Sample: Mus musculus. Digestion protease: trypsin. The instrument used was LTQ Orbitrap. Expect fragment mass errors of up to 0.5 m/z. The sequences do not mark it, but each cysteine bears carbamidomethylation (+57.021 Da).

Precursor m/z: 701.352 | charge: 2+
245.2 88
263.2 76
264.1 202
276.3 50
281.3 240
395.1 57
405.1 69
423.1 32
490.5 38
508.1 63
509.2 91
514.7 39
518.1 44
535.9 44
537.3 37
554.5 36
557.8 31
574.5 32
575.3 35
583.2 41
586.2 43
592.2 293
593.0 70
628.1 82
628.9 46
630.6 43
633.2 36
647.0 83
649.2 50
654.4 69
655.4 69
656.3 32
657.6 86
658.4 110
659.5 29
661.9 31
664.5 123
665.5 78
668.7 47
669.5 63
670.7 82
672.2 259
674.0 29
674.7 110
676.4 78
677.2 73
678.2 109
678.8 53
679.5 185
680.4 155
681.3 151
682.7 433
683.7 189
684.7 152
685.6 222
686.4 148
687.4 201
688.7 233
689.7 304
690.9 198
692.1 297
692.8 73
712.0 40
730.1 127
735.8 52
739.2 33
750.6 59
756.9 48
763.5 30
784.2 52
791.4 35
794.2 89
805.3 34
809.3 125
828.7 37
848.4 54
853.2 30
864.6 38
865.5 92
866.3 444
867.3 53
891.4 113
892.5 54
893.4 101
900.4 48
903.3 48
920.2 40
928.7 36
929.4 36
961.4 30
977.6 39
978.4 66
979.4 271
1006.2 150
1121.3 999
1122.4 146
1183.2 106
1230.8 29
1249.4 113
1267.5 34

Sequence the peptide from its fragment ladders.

The neutral mass calculated from the precursor m/z 701.352 and charge 2+ is 1400.689 Da.

Reading the y ions from the C-terminus, with water plus a proton (19.018) as the start:
y2 281.3: +262.3 = a mass that would fit D + F, or D + M(+15.99), or M + M, or V + Y
y4 509.2: +227.9 = a mass that would fit D + L/I, or E + V, or M + P, or N + N
y5 672.2: +163.0 = Y
y6 809.3: +137.1 = H
y7 866.3: +57.0 = G
y8 979.4: +113.1 = L/I
y10 1183.2: +203.8 = a mass that would fit F + G, or G + M(+15.99)
MH+ minus the last y ion: 218.5 = a mass that would fit A + F, or A + M(+15.99), or M + S

The b series goes from the N-terminus, and its starting value is a proton (1.007):
b ion 423.1: +422.1 = an open gap
b ion 535.9: +112.8 = L/I
b ion 730.1: +194.2 = a mass that would fit G + H, or P + P
b ion 893.4: +163.3 = Y
b ion 1006.2: +112.8 = L/I
b ion 1121.3: +115.1 = D
b ion 1249.4: +128.1 = K/Q
Subtract the last b ion from the whole peptide (MH+, less water): 134.3 = an open gap

Reading, N- to C-terminus: <218.5><203.8>LGHYLD(K/Q)<134.3> (unresolved stretches are given as masses). I and L are not distinguished.

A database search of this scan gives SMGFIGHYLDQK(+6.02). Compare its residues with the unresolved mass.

The gap of 218.5 is SM, calculated 218.073.
The gap of 203.8 is GF, calculated 204.090.
The gap of 134.3 is K(+6.02), calculated 134.115.
Peptide mass: 1400.685 Da (calculated).

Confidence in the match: secure
Fragment assignments:
mz,ion
264.1,y2-NH3
281.3,y2
395.1,a4
423.1,b4
508.1,a5
509.2,y4
518.1,b5-H2O
535.9,b5
575.3,b6-H2O
592.2,y10++
672.2,y5
692.1,p-H2O++
730.1,b7
809.3,y6
866.3,y7
867.3,y7 isotope
893.4,b8
961.4,y8-H2O
979.4,y8
1006.2,b9
1121.3,b10
1122.4,b10 isotope
1183.2,y10
1249.4,b11